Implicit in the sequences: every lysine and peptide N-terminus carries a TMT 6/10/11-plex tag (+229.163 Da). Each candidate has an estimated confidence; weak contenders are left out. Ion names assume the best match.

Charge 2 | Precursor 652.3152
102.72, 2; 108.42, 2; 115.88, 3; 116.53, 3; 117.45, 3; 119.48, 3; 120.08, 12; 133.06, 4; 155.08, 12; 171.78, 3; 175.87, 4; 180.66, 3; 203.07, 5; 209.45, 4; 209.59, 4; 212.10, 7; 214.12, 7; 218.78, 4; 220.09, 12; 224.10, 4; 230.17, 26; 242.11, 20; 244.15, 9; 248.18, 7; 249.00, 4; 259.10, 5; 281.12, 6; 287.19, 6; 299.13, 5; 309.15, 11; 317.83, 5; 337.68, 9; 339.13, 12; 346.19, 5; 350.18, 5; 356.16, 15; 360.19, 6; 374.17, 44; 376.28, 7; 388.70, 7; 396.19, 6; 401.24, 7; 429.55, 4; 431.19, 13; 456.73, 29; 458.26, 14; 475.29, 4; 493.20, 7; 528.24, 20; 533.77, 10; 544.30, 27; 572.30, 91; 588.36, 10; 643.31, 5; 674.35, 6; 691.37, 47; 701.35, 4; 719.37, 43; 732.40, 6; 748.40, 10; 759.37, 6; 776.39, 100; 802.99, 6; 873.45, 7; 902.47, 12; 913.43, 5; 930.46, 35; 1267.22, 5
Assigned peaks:
ion	m/z
imm(F)	120.08
y1	133.06
internal-GP	155.08
y2-NH3	203.07
internal-GPG	212.10
y2	220.09
internal-PGS-H2O	224.10
intact tag	230.17
internal-PGS	242.11
y3-H2O	259.10
b1	287.19
internal-GPGS	299.13
internal-GPGP	309.15
y4-H2O	356.16
y4	374.17
internal-PGPGS	396.19
b3	401.24
y5	431.19
b4	458.26
y6	528.24
a5	544.30
b5	572.30
precursor-H2O^2	643.31
a6	691.37
b6-H2O	701.35
b6	719.37
a7	748.40
b7-NH3	759.37
b7	776.39
b8	873.45
a9	902.47
b9-NH3	913.43
b9	930.46
Best match: GGGGNFGPGPGSN [near certain]
Mods: only the fixed ones
Theoretical neutral mass: 1302.6156 Da
Precursor error: +0.2 ppm
Cleavages seen: 10 of 12
Neutral mass: 1302.616 Da
Termini: one end was not made by the enzyme
Residues the ladder does not order: P10-G11

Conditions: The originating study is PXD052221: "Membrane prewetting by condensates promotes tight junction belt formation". Taxonomy: Canis lupus familiaris. Peptides were produced with trypsin as the protease. Spectrometer: Orbitrap Fusion Lumos.